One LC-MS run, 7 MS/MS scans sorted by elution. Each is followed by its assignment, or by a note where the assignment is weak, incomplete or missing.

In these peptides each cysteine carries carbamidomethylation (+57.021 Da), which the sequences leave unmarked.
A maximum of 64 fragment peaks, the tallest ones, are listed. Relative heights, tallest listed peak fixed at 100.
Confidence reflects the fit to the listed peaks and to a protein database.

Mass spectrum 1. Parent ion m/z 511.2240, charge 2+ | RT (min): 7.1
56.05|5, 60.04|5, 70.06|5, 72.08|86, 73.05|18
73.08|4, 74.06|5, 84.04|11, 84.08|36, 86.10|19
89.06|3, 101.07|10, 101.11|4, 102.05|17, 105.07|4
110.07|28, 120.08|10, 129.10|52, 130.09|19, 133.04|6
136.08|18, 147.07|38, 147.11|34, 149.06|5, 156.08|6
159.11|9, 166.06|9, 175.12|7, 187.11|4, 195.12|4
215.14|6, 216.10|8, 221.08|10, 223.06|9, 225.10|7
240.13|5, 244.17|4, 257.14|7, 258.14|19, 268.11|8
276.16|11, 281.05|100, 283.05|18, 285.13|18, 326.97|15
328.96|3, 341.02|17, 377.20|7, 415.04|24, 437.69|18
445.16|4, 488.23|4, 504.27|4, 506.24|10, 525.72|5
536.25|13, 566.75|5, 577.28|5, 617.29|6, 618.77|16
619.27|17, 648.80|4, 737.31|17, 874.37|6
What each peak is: 147.11 y1, 276.16 y2, 377.20 y3, 506.24 y4, 577.28 y5, 737.31 y6, 874.37 y7, 437.69 y7 2+, 285.13 b2, 445.16 b3, 129.10 y1-H2O, 130.09 y1-NH3, 258.14 y2-H2O, 488.23 y4-H2O, 257.14 a2, 74.06 immonium T, 84.04 immonium E-H2O, 84.08 immonium K-NH3, 101.11 immonium K, 102.05 immonium E, 110.07 immonium H, 120.08 immonium F, 133.04 immonium C(cam)
Candidate: FHCAETEK (prob. 99%)
Modified residues: only the fixed ones | Precursor mass error: -0.0 ppm | Residues the ladder does not order: none

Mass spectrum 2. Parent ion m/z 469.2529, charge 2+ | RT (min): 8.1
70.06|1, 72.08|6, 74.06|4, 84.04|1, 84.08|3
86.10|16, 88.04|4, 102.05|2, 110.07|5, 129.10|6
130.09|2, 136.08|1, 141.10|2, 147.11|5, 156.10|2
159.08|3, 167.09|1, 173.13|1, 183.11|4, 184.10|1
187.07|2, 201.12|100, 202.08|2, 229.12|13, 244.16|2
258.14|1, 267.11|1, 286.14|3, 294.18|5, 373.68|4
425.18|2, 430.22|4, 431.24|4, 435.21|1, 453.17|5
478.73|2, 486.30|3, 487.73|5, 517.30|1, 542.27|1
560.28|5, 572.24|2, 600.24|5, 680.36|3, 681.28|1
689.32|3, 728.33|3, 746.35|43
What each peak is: 147.11 y1, 517.30 y5, 680.36 y6, 159.08 b2, 258.14 b3, 129.10 y1-H2O, 130.09 y1-NH3, 74.06 a1, 72.08 immonium V, 84.04 immonium E-H2O, 84.08 immonium K-NH3, 102.05 immonium E, 136.08 immonium Y
Candidate: TGVYEAAVK (prob. 65%) or another sequence or form (prob. 35%)

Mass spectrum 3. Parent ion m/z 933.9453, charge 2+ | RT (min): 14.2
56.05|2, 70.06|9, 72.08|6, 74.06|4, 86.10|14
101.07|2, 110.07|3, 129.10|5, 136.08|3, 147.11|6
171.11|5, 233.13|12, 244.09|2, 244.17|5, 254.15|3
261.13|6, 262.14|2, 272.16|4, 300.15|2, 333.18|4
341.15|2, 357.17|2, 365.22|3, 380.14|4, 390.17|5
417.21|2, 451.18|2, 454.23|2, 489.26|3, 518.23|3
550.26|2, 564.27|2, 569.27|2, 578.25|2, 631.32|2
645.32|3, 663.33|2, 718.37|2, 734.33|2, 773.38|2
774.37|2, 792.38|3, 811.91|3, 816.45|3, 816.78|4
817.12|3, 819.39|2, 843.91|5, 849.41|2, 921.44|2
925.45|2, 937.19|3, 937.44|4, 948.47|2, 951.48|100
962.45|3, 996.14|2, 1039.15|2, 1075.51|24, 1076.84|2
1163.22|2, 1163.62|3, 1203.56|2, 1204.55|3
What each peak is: 147.11 y1, 262.14 y2, 333.18 y3, 489.26 y5, 718.37 y8, 849.41 y9, 1075.51 y11, 1204.55 y12, 171.11 b2, 272.16 b3, 663.33 b6, 792.38 b7, 129.10 y1-H2O, 254.15 b3-H2O, 417.21 b4-H2O, 645.32 b6-H2O, 774.37 b7-H2O, 244.17 a3, 380.14 int. TYD, 451.18 int. ATYD, 70.06 immonium P, 72.08 immonium V, 74.06 immonium T, 86.10 immonium L/I, 136.08 immonium Y
Candidate: VATYDLQ(+0.98)PEMSAAGVADK (prob. 75%) or VATYDLQPEMSAAGVADK selected as M+1 (prob. 25%)
The extra dalton could be deamidation or an isotope peak.

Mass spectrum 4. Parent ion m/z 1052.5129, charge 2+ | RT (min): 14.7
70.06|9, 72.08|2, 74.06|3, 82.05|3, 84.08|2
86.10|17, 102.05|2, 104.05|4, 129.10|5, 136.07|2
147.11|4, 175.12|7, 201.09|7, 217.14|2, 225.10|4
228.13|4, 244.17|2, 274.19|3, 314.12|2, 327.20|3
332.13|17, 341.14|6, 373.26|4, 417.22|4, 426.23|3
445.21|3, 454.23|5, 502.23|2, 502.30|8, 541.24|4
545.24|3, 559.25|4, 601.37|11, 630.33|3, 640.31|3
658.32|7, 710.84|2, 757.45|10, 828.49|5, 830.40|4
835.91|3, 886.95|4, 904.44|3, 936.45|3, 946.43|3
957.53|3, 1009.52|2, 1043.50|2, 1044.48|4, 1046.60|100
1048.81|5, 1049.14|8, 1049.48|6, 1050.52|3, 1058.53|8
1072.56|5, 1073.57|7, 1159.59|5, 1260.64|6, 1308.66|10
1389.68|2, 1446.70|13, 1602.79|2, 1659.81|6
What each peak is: 175.12 y1, 274.19 y2, 373.26 y3, 502.30 y4, 601.37 y5, 757.45 y7, 828.49 y8, 957.53 y9, 1072.56 y10, 1159.59 y11, 1260.64 y12, 1389.68 y13, 1446.70 y14, 1602.79 y16, 1659.81 y17, 830.40 y17 2+, 886.95 y18 2+, 201.09 b2, 332.13 b3, 445.21 b4, 502.23 b5, 559.25 b6, 658.32 b7, 314.12 b3-H2O, 541.24 b6-H2O, 640.31 b7-H2O, 102.05 a1, 417.22 a4, 630.33 a7, 1043.50 precursor-H2O 2+, 228.13 int. IGG, 327.20 int. IGGV, 72.08 immonium V, 74.06 immonium T, 86.10 immonium L/I, 104.05 immonium M
Candidate: EAMIGGVGETSDEAGVVEVVR (prob. 99%)
Modified residues: none | Precursor mass error: -2.0 ppm | Residues the ladder does not order: E1-A2, G15-V16

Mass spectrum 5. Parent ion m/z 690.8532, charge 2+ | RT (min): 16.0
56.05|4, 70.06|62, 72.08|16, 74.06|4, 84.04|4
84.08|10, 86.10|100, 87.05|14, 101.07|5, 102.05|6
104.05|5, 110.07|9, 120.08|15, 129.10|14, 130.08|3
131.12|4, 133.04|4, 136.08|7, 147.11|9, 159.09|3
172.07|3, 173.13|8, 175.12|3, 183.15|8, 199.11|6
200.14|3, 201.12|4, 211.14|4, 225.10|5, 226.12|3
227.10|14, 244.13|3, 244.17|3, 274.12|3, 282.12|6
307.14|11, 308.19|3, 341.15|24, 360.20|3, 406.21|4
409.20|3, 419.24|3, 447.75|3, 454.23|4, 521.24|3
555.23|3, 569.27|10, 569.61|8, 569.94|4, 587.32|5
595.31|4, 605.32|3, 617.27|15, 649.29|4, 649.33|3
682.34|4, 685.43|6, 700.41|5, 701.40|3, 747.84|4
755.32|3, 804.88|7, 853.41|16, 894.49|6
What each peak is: 175.12 y1, 360.20 y4, 587.32 y6, 700.41 y7, 419.24 y8 2+, 894.49 y9, 447.75 y9 2+, 605.32 y12 2+, 172.07 b2, 682.34 precursor-NH3 2+, 72.08 immonium V, 84.04 immonium E-H2O, 86.10 immonium L/I, 87.05 immonium N, 102.05 immonium E, 110.07 immonium H
Candidate: GNSEVGHLNIGAGR (prob. 65%) or another sequence or form (prob. 35%)

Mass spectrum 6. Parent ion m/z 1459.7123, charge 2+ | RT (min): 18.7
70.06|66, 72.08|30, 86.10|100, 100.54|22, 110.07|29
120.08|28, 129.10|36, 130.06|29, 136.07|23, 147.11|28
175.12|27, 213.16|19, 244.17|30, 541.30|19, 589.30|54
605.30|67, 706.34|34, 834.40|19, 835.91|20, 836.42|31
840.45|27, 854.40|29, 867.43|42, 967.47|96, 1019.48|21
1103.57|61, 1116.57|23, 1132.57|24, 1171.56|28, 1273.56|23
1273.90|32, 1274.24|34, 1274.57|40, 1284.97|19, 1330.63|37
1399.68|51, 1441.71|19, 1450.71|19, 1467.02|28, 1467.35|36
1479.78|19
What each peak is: 147.11 y1, 605.30 y5, 706.34 y6, 834.40 y7, 1019.48 y9, 1132.57 y10, 213.16 b2, 840.45 b8, 1171.56 b11, 129.10 y1-H2O, 541.30 y5-CH4SO, 1450.71 precursor-H2O 2+, 70.06 immonium P, 72.08 immonium V, 86.10 immonium L/I, 136.07 immonium Y
Candidate: IVIDGWGVSEDPYGNAILNAQTPVM(+15.99)DK (prob. 85%) or another sequence or form (prob. 15%)
Modified residues: oxidation on M25 | Precursor mass error: -2.3 ppm | Residues the ladder does not order: I1-V2, I3-V8, S9-D11, P12-I17, N19-A20, P23-D26

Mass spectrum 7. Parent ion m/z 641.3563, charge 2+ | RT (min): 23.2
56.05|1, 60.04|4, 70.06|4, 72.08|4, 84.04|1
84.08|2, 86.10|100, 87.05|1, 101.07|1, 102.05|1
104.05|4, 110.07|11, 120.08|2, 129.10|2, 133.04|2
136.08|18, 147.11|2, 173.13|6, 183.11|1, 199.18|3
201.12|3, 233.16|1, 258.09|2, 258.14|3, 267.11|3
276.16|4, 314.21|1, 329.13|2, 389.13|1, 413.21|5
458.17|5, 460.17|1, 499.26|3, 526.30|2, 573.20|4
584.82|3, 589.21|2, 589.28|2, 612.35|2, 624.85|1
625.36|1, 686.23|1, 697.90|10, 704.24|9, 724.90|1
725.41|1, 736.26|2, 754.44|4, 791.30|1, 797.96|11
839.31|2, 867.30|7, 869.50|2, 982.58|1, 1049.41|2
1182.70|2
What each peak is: 147.11 y1, 276.16 y2, 413.21 y3, 526.30 y4, 584.82 y9 2+, 869.50 b7, 129.10 y1-H2O, 258.14 y2-H2O, 267.11 int. HE, 72.08 immonium V, 84.04 immonium E-H2O, 84.08 immonium K-NH3, 86.10 immonium L/I, 87.05 immonium N, 102.05 immonium E, 110.07 immonium H, 133.04 immonium C(cam)
Candidate: LNRLCVLHEK (prob. 90%)
Modified residues: only the fixed ones | Precursor mass error: -3.3 ppm | Residues the ladder does not order: N2-V6

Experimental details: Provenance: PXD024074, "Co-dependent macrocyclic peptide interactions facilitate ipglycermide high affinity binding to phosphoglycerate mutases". Proteolytic enzyme: trypsin. Instrument of acquisition: 6550 iFunnel Q-TOF LC/MS.